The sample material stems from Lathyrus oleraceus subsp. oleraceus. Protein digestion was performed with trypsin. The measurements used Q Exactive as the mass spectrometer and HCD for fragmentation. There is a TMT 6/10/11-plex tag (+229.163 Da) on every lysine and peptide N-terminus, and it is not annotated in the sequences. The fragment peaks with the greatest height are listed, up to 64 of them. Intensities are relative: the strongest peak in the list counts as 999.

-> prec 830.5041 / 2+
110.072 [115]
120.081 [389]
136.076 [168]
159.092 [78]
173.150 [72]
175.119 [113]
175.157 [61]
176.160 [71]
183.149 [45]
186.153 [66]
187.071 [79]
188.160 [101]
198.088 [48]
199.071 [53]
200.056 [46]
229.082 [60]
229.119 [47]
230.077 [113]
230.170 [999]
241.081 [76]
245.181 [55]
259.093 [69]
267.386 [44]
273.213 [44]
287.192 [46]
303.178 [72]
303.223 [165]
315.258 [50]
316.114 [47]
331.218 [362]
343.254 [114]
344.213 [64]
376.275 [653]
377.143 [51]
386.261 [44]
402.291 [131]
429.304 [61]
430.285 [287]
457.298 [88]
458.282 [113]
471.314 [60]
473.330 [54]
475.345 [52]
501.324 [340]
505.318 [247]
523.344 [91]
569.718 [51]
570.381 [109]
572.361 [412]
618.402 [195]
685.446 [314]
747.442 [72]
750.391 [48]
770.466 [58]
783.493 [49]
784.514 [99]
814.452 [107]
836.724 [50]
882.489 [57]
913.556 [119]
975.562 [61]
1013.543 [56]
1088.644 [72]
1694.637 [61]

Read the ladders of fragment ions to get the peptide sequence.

The 2+ precursor at m/z 830.5041 corresponds to a neutral mass of 1658.994 Da.

Here is the y series, read from the C-terminus and starting from water plus a proton (19.018):
y1 376.275: +357.257 = K(+229.16)
y2 505.318: +129.043 = E
y3 618.402: +113.084 = L/I
y4 747.442: +129.040 = E
y6 975.562: +228.120 = possibly D + L/I, or E + V (order not shown)
y7 1088.644: +113.082 = L/I
Beyond the last y ion, up to the whole peptide (MH+): 571.36 = possibly R + W, after taking off the terminal +229.16 (order not shown)

The b-ion series, read from the N-terminus, with a start of 1.007 (one proton):
b1 331.218: +330.211 = T with the terminal +229.16
b2 430.285: +99.067 = V
b3 501.324: +71.039 = A
b4 572.361: +71.037 = A
b5 685.446: +113.085 = L/I
b6 784.514: +99.068 = V
b7 913.556: +129.042 = E

Sequence matched: TVAALVEELEK (theoretical mass 1658.986 Da). The steps do not tell L from I, so the letters chosen there are not shown by the ladders.

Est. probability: 99%
Peak identities: VE internal = 229.12, cleaved tag = 230.17, EE-18 internal = 241.08, EE internal = 259.09, a1 = 303.22, b1 = 331.22, y1 = 376.28, a2 = 402.29, b2 = 430.29, a3 = 473.33, b3 = 501.32, y2 = 505.32, b4 = 572.36, y3 = 618.40, b5 = 685.45, y4 = 747.44, b6 = 784.51, b7 = 913.56, y6 = 975.56, y7 = 1088.64